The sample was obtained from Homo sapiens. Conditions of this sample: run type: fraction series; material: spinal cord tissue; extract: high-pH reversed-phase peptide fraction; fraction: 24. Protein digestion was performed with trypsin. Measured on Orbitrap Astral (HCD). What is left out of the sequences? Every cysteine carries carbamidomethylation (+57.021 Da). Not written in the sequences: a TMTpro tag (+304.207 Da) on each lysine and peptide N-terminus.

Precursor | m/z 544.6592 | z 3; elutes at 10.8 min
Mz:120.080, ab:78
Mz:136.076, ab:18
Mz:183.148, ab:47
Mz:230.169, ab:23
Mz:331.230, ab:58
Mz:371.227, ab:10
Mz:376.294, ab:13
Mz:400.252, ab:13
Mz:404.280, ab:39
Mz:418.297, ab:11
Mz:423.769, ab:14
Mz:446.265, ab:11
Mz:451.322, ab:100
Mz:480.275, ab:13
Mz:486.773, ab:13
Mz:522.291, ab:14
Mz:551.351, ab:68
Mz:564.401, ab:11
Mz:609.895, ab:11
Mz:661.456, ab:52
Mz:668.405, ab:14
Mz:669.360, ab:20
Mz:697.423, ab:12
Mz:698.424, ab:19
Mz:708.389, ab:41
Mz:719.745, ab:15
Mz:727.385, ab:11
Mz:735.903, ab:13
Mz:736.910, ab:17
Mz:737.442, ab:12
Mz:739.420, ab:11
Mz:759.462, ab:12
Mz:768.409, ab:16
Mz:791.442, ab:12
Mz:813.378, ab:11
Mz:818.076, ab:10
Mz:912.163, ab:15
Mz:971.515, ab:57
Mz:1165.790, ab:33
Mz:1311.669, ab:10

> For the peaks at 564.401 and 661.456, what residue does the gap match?
The separation is 97.055, consistent with proline (P) at residue mass 97.053.

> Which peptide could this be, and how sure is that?
VFFASDPIK - firm, 99%

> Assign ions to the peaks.
mz,ion
120.080,F immonium
331.230,y3^2+
376.294,a1
404.280,b1
451.322,y1
551.351,b2
564.401,y2
661.456,y3
698.424,b3
759.462,y4-NH3
971.515,b6

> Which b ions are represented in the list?
b1, b2, b3 and b6.

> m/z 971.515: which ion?
The peak at m/z 971.515 belongs to b6, i.e. the first 6 residues (VFFASD), charge 1+.